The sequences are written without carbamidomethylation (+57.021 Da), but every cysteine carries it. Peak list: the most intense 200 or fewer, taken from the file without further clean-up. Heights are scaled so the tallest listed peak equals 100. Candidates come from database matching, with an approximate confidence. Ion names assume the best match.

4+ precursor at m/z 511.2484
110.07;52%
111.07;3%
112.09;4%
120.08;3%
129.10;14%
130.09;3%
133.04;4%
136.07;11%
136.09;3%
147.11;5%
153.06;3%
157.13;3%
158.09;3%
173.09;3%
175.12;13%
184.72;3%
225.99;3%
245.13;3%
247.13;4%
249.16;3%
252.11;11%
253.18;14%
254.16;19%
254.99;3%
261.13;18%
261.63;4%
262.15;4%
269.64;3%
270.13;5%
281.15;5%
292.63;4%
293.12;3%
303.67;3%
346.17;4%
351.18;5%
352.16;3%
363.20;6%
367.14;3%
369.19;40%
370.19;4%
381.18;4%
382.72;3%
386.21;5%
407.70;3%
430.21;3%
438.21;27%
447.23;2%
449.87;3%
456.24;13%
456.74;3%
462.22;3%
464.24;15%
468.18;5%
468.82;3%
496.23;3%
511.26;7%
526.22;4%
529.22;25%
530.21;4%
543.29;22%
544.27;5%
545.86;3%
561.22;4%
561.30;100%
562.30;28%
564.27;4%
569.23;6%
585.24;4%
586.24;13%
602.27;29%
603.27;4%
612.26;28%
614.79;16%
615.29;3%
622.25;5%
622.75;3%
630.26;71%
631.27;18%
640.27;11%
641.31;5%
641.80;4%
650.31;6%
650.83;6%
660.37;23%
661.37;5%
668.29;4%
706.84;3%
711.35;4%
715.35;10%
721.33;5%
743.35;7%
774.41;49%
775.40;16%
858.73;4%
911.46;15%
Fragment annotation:
ion	m/z
imm H	110.07
imm H 13C	111.07
imm R-NH3	112.09
imm C(cam)	133.04
y1-NH3	158.09
internal AT	173.09
y1	175.12
y2-NH3	245.13
internal HN	252.11
b2	254.16
y2	262.15
y5++	281.15
y3-NH3	346.17
b3-H2O	351.18
b3-NH3	352.16
y3	363.20
internal DHN	367.14
b3	369.19
b3 13C	370.19
b7++	407.70
y8-H2O++	447.23
y8++	456.24
y8++ 13C	456.74
y4	464.24
internal TDHN	468.18
b4	529.22
y5-H2O	543.29
y5-NH3	544.27
y5	561.30
y5 13C	562.30
y10++	564.27
a5	602.27
a5 13C	603.27
b5-H2O	612.26
y11++	614.79
y11++ 13C	615.29
b5	630.26
b5 13C	631.27
y12-H2O++	641.31
y12-NH3++	641.80
y12++	650.31
y6	660.37
y6 13C	661.37
a6	715.35
b6	743.35
y7	774.41
y8	911.46
Top hit: RPDCTLATTDHNVPTTSR (prob. 0.99)
Formula: C82H136N28O31S
Theoretical neutral mass: 2040.9647 Da
Bonds covered: 15 of 17
Source protein: 3-isopropylmalate dehydratase (leu-2, Q7RZ87)
Position in protein: 59-76
Protein's organism: Neurospora crassa
Measured neutral mass: 2040.964 Da

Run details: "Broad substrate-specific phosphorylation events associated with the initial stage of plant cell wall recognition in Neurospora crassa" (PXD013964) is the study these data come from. Biological source: Neurospora crassa. Proteins were subjected to digestion with trypsin. Instrument | Q Exactive.